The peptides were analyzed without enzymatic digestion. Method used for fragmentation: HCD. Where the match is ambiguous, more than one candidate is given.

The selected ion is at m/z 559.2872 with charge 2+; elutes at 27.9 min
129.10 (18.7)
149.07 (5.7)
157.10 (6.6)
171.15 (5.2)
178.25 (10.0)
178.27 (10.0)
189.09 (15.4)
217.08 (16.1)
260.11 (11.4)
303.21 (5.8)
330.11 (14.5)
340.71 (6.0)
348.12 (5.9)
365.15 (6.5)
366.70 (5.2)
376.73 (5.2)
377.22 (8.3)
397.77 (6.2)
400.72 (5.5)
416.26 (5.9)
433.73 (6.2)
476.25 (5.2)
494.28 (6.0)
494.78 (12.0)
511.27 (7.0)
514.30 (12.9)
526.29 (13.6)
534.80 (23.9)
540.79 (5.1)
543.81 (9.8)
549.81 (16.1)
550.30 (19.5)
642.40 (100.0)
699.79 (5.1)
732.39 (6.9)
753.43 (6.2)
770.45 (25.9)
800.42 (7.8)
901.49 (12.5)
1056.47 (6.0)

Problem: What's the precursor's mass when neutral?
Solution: 1116.560 Da. Working: subtract the proton mass 1.00728 from the m/z, then multiply by 2.

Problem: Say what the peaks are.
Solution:
129.10,y1-H2O
189.09,a2
217.08,b2
260.11,int MQ
303.21,y2
330.11,b3-H2O
348.12,b3
376.73,y6-H2O²⁺
377.22,y6-NH3²⁺
642.40,y5
753.43,y6-NH3
770.45,y6
901.49,y7

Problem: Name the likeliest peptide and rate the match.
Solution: {"DTMQPIERK": "very strong"}

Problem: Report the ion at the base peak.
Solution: At m/z 642.40: y5, corresponding to the last 5 residues (PIERK), charge 1+.